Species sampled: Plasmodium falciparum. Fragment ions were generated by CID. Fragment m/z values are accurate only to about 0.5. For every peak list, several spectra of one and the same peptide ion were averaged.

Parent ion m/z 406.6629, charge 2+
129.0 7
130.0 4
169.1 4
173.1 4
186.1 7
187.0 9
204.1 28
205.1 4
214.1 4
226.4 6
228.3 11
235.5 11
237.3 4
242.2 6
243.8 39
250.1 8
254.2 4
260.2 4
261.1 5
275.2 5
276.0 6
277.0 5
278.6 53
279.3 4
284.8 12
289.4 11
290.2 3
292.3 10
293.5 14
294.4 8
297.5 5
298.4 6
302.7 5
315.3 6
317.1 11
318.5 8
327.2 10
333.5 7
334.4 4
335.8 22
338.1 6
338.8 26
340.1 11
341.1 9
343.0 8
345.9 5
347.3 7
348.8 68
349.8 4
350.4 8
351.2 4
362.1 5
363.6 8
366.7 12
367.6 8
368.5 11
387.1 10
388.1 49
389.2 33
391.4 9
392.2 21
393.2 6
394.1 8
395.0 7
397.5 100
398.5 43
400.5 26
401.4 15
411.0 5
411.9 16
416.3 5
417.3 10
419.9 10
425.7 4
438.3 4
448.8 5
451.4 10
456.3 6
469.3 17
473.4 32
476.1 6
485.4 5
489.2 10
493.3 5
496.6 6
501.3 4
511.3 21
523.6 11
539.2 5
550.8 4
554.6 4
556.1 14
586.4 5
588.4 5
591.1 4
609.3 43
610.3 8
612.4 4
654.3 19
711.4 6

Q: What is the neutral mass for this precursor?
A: 811.311 Da, obtained as 2 × (m/z − 1.00728).

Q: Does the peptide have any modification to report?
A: Yes, it is modified: phosphorylation on T3.

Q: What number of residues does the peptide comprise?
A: 8 amino acid residues.

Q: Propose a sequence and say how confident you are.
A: TGT(+79.97)GPDGK (high)

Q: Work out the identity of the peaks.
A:
397.5  prec-H2O^2+
278.6  y(6)-H3PO4^2+
609.3  b(6)
473.4  y(5)
204.1  y(2)
511.3  b(6)-H3PO4
654.3  y(6)
340.1  b(3)
610.3  b(6) iso1
711.4  y(7)
242.2  b(3)-H3PO4
416.3  y(4)

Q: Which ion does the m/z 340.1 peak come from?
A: m/z 340.1 represents b(3), namely the first 3 residues (TGT), charge 1+.

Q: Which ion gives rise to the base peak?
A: The m/z 397.5 peak is prec-H2O^2+, meaning the whole peptide after loss of water.

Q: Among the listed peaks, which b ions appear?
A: b3 and b6.

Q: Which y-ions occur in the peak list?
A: y2, y4, y5, y6 and y7.